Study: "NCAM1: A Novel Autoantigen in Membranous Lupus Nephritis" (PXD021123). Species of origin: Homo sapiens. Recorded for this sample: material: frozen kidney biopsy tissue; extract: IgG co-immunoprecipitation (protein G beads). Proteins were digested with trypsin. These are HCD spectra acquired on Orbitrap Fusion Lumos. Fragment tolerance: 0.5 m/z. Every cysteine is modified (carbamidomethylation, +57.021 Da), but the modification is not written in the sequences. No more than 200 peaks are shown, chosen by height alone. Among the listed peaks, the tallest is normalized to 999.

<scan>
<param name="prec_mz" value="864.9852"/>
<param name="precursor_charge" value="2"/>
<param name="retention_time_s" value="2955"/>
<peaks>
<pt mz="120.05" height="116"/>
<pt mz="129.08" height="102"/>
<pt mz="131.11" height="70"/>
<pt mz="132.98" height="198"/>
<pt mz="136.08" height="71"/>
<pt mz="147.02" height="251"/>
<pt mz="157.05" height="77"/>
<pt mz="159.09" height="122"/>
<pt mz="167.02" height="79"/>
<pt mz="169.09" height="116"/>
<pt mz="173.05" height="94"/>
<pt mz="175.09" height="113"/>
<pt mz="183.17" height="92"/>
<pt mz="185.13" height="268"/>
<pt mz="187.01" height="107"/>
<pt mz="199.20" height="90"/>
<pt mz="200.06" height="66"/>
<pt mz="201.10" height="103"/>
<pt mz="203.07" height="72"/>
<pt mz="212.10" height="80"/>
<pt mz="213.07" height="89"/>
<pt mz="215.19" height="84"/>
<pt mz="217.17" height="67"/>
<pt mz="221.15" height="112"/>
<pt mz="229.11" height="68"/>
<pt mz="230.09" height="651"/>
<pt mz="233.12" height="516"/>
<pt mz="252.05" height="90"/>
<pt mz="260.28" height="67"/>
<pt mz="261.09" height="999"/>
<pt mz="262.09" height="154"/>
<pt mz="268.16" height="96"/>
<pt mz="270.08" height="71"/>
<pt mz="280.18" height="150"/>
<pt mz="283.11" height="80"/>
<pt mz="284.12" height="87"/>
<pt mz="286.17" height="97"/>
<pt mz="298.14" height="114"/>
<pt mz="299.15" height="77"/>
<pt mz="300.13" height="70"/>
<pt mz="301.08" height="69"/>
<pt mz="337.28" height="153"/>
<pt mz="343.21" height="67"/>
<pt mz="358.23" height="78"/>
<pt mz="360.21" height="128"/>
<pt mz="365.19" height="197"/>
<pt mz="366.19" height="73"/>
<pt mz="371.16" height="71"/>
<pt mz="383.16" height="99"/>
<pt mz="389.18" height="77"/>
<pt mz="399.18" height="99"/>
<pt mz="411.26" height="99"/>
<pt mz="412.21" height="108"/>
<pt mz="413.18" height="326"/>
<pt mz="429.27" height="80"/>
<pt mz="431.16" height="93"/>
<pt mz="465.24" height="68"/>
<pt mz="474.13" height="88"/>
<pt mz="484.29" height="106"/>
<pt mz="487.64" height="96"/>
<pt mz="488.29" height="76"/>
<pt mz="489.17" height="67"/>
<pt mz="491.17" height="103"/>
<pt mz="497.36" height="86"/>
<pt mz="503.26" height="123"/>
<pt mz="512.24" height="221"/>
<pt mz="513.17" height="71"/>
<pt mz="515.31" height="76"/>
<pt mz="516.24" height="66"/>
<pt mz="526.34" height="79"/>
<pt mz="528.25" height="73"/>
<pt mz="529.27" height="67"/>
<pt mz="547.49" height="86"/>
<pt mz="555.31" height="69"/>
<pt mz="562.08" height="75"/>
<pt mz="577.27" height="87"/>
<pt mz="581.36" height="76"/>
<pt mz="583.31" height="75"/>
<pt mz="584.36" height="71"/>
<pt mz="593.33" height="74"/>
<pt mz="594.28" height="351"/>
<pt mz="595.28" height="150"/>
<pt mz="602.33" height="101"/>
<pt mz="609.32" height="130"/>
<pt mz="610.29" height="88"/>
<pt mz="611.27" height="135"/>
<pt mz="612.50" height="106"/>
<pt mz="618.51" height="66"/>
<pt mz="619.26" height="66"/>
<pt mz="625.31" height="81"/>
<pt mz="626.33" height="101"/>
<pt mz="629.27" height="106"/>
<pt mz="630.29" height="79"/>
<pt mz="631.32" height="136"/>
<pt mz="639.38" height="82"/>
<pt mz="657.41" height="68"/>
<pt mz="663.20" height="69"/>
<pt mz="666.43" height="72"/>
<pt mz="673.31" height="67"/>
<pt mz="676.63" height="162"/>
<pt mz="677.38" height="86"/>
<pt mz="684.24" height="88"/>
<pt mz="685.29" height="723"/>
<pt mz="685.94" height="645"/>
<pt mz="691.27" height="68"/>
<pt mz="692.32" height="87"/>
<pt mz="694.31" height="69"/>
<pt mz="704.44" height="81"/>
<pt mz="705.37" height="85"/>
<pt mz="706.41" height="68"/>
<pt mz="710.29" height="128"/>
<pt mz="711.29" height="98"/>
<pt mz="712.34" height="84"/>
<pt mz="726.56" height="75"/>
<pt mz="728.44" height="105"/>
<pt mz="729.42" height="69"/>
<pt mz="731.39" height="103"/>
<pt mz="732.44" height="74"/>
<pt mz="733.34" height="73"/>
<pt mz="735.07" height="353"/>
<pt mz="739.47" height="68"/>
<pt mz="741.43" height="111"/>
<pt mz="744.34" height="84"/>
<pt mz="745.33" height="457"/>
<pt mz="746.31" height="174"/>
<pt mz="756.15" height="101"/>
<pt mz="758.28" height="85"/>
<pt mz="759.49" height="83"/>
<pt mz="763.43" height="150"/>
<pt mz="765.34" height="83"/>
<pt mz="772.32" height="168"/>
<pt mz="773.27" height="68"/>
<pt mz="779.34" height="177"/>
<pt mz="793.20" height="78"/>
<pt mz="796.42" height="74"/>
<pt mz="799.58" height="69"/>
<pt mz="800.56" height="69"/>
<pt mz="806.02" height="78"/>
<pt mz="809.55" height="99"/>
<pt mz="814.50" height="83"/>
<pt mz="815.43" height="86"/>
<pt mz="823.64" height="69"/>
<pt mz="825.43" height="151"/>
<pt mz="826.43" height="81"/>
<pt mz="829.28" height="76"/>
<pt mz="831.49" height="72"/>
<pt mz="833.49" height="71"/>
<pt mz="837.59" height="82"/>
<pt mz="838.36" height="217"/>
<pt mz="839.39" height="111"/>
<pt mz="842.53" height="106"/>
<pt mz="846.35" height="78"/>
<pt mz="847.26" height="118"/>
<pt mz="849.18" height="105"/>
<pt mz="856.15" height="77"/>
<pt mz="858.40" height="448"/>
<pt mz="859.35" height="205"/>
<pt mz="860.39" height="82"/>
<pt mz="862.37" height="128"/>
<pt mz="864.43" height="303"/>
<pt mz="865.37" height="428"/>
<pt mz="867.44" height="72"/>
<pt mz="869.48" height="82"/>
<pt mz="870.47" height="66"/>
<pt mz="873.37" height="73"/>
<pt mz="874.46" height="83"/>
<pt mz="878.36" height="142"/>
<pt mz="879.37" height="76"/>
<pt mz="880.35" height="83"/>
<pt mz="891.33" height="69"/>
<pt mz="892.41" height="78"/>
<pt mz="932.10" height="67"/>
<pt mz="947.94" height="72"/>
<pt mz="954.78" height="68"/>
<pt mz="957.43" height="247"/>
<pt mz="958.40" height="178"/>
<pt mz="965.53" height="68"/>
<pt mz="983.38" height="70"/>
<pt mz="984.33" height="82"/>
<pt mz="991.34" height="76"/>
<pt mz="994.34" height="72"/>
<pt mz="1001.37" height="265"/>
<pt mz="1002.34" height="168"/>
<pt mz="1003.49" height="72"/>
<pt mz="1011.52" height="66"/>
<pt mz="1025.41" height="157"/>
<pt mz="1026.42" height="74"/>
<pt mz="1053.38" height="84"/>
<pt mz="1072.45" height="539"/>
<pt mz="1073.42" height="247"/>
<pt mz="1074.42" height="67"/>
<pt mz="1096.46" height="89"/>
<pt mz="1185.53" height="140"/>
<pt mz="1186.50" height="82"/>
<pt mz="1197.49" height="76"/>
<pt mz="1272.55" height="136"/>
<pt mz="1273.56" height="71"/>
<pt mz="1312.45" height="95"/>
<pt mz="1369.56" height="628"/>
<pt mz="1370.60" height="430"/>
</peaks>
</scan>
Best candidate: LFVPSIDVLNQNTLR (prob. 99%)
PTMs: none
Elemental formula: C78H129N21O23
Mass error: -0.7 ppm
Intensity explained: 30%
Cleavages seen: 12 of 14
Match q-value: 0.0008
From protein: Exostosin-2 (EXT2, Q93063)
Location: 152-166
Specificity: one end was not made by the enzyme
Residues whose order the peaks leave open: L1-F2, T13-L14
Fragment matches:
b2: 261.09
y12 2+: 685.29
y12: 1369.56
y9: 1072.45
a2: 233.12
y6: 745.33
y7: 858.40
y12 isotope: 1370.60
y13 2+: 735.07
y8: 957.43
y9 isotope: 1073.42
y7 isotope: 859.35
y8 isotope: 958.40
y6 isotope: 746.31
b7: 772.32
y10: 1185.53
y5: 631.32
y11: 1272.55
b3: 360.21
y4: 503.26
F immonium: 120.05
y1: 175.09
y10 isotope: 1186.50
b6-H2O: 639.38
y3: 389.18
y1-H2O: 157.05
y2-H2O: 270.08
y3-H2O: 371.16
y11 isotope: 1273.56
b6: 657.41
b7 isotope: 773.27